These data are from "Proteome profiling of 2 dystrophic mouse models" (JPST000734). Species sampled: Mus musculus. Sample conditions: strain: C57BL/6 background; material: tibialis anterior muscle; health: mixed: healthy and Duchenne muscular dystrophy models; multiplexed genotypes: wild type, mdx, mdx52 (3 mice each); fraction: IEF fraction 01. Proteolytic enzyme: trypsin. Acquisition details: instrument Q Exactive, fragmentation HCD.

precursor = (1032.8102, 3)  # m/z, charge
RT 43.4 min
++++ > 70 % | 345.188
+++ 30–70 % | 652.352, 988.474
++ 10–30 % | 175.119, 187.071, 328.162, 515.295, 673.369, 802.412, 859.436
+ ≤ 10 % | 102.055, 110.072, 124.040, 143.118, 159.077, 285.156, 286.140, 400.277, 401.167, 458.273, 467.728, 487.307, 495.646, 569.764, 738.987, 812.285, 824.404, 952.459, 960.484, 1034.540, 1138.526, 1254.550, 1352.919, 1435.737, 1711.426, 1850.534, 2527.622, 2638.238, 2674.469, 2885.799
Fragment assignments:
mz,ion
102.055,imm(E)
110.072,imm(H)
159.077,internal GE-CO
175.119,y1
187.071,internal GE
286.140,internal GEV
328.162,y3-NH3
345.188,y3
400.277,b2
401.167,internal VGED
458.273,y4
467.728,y9-H2O++
487.307,b3
515.295,y5
569.764,y11++
652.352,y6
673.369,b5
802.412,b6
824.404,y8
859.436,b7
952.459,y9
960.484,a8
988.474,b8
1138.526,y11
Best match: [+229.1629]-GLSGEEGEVGEDGLDGLDGEQGDHGIP[+15.9949]GR (0.75)
Neutral mass: 3095.409 Da